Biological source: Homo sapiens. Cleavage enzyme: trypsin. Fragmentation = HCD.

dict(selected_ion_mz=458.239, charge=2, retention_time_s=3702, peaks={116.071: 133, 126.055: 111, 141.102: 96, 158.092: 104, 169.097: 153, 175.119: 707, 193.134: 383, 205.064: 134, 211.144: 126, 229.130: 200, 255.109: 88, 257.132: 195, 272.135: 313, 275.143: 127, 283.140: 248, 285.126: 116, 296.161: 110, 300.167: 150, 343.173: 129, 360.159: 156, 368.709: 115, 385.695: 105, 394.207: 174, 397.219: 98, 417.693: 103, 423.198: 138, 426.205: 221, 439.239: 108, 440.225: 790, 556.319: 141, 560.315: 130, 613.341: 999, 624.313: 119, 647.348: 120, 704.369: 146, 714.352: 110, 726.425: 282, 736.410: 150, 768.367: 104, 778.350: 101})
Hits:
1. [+42.0106]-M[+15.9949]LGVPANR (prob. 0.99)
Molecular formula: C38H66N12O12S; Share of listed intensity explained: 59%; Protein match: Xanthine dehydrogenase/oxidase (XDH, P47989); Residues: 780-787; Observed mass: 914.463 Da; Residues the ladder does not order: P5-N7
Labelled peaks: 175.119 (y1) | 229.130 (y4 2+) | 556.319 (y5) | 613.341 (y6) | 726.425 (y7) | 360.159 (b3) | 158.092 (y1-NH3) | 272.135 (y2-NH3) | 343.173 (y3-NH3) | 439.239 (y4-H2O) | 440.225 (y4-NH3) | 285.126 (b2-H2O) | 296.161 (b3-CH4SO) | 275.143 (a2) | 141.102 (PA-CO internal) | 169.097 (PA internal) | 283.140 (PAN internal)